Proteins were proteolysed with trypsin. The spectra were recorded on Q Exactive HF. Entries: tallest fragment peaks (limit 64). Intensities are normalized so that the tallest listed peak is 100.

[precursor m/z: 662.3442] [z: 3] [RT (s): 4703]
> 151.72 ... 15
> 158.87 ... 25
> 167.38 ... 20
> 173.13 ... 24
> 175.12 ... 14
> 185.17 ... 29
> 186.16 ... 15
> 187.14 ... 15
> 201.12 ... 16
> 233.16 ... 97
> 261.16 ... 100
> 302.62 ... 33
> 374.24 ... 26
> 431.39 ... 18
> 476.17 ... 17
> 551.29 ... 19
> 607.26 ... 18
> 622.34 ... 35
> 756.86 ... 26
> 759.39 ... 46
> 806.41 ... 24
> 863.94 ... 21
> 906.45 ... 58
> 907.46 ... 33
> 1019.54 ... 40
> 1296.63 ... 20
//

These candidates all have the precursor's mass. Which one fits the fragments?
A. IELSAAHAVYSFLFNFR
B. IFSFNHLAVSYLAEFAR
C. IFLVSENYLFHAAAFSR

Option C. The number of matched b and y ions is 1 for A, 2 for B and 11 for C.

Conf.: 90%
Labelled peaks:
y1 175.12
y5 551.29
y6 622.34
y7 759.39
y8 906.45
y9 1019.54
y11 1296.63
y13²⁺ 756.86
y14²⁺ 806.41
b2 261.16
b3 374.24
a2 233.16